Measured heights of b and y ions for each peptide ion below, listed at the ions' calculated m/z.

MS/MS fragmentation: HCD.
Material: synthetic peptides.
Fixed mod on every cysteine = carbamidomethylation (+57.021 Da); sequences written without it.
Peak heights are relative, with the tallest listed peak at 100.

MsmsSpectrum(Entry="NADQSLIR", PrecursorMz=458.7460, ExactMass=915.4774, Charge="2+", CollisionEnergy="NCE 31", peaks=[(731.4046,100,"y6"),(616.3777,58,"y5"),(186.0873,53,"b2"),(488.3191,38,"y4"),(175.1190,36,"y1"),(288.2030,19,"y2"),(802.4418,18,"y7"),(401.2871,13,"y3"),(301.1143,9,"b3"),(429.1729,2,"b4"),(366.2060,1,"y6++"),(308.6925,1,"y5++"),(629.2889,1,"b6"),(516.2049,1,"b5")])

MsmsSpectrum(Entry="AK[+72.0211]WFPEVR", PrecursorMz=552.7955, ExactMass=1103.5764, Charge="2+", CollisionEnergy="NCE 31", peaks=[(833.4304,100,"y6"),(272.1605,59,"b2"),(500.2827,46,"y4"),(647.3511,43,"y5"),(274.1874,21,"y2"),(458.2398,14,"b3"),(175.1190,10,"y1"),(517.2769,2,"y7++"),(605.3082,2,"b4"),(403.2299,1,"y3"),(1033.5465,1,"y7"),(250.6450,1,"y4++"),(416.2054,1,"b6++"),(930.4720,1,"b7"),(831.4036,1,"b6"),(324.1792,1,"y5++"),(702.3610,1,"b5"),(417.2189,1,"y6++")])